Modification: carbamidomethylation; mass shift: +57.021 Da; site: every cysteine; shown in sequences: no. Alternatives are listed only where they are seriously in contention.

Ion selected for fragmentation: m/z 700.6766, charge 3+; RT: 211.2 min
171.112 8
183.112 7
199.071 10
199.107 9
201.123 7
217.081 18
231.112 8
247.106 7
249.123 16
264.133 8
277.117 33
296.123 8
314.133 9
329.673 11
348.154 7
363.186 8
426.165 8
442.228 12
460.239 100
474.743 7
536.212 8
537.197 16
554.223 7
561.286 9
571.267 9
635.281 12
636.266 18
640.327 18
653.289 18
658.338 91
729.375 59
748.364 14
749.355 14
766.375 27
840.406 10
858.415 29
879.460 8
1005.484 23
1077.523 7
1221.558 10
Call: QYFDVLLSEFEAPTPSEK (prob. 0.99)
Molecular formula: C97H142N20O32 | Theoretical neutral mass: 2099.0099 Da | Mass error: -0.9 ppm | Share of listed intensity explained: 96%
Marked peaks:
171.112	internal-PT-CO
183.112	internal-LS-H2O
199.071	internal-SE-H2O
199.107	internal-PT
201.123	internal-LS
217.081	internal-SE
249.123	internal-EF-CO
264.133	a2
277.117	internal-EF
296.123	internal-PSE-H2O
314.133	internal-PSE
329.673	y6 2+
348.154	internal-FEA
363.186	y3
426.165	internal-YFD
442.228	y4-H2O
460.239	y4
536.212	b4-H2O
537.197	b4-NH3
554.223	b4
561.286	y5
635.281	b5-H2O
636.266	b5-NH3
640.327	y6-H2O
653.289	b5
658.338	y6
729.375	y7
748.364	b6-H2O
749.355	b6-NH3
766.375	b6
840.406	y8-H2O
858.415	y8
879.460	b7
1005.484	y9
1077.523	b9-H2O
1221.558	y11

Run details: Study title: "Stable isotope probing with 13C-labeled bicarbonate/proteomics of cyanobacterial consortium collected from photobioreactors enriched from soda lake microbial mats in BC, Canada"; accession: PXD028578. Experimental condition: organism: cyanobacterial consortium (Candidatus Phormidium alkaliphilum with heterotrophic bacteria); material: cell pellet; treatment: 13C-bicarbonate (2% 13C); setting: stirred photobioreactor, 16:8 h light:dark. Cleavage enzyme: trypsin. Acquisition details: instrument Q Exactive, fragmentation HCD.